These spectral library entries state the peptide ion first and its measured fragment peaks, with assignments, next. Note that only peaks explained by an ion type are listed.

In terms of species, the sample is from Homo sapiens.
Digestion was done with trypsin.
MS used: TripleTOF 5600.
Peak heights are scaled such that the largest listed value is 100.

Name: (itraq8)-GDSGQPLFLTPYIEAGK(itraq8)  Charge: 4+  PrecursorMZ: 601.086
136.078	26	imm. Y
305.211	14	intact tag
358.207	10	int. PLF
362.231	34	b1
451.310	56	y1
477.254	17	b2
508.333	40	y2
564.287	12	b3
579.363	18	y3
621.320	16	b4
690.393	20	y4-H2O
708.418	18	y4
749.373	100	b5
803.471	6	y5-H2O
Reliability: confident

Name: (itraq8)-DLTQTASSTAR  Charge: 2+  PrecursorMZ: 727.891
175.122	24	y1
305.216	13	intact tag
330.183	6	y3-NH3
420.241	100	b1
505.320	6	a2
592.312	6	y6
606.367	8	a3
616.365	6	b3-H2O
693.348	12	y7
821.413	10	y8
863.493	6	b5
922.450	36	y9
1021.530	6	b7
1035.544	46	y10
Reliability: confident

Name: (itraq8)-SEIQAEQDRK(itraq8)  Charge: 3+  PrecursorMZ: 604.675
112.088	31	imm. R-NH3
304.215	50	y2^2
392.245	53	b1
451.319	65	y1
493.294	20	a2
521.283	100	b2
590.388	19	y2-NH3
607.421	31	y2
634.366	25	b3
646.376	19	y8^2
833.454	63	b5
979.542	22	y5
1050.570	22	y6
Reliability: confident

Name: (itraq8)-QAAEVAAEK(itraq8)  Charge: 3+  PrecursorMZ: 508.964
305.210	31	intact tag
433.269	51	b1
451.316	100	y1
504.305	27	b2
562.349	17	y2-H2O
575.352	24	b3
580.359	31	y2
651.395	18	y3
704.389	76	b4
722.442	13	y4
803.466	13	b5
Reliability: confident